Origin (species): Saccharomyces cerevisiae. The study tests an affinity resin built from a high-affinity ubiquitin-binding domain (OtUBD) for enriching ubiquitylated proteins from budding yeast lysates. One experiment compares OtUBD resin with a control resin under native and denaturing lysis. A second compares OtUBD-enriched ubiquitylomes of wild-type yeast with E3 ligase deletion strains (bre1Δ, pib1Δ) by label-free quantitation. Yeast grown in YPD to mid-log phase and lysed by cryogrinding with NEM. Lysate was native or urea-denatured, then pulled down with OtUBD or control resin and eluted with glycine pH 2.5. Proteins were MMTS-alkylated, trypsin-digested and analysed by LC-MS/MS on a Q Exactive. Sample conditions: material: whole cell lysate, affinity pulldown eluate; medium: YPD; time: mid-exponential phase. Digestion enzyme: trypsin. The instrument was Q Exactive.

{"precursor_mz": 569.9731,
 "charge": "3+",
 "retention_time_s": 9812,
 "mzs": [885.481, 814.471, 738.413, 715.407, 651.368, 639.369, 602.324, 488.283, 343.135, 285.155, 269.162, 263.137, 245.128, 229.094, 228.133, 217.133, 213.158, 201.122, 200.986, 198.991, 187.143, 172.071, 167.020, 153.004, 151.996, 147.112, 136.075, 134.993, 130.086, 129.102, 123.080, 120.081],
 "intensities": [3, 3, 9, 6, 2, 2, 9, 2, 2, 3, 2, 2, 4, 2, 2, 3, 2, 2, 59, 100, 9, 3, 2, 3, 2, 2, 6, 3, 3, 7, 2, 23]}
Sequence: NGIVSFFEVLNNNIK
Estimated probability: 99%
Alternatives: none close
Mods: none
Elemental formula: C78H122N20O23
Calculated mass: 1706.8992 Da
Cleavages seen: 7 of 14
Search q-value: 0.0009
Organism: Saccharomyces cerevisiae
Stretches of unproven order: N1-G2, V4-E8, N12-I14
Fragment matches:
120.081: imm. F
129.102: y1-H2O
130.086: y1-NH3
147.112: y1
172.071: b2
285.155: b3
488.283: y4
602.324: y5
715.407: y6
814.471: y7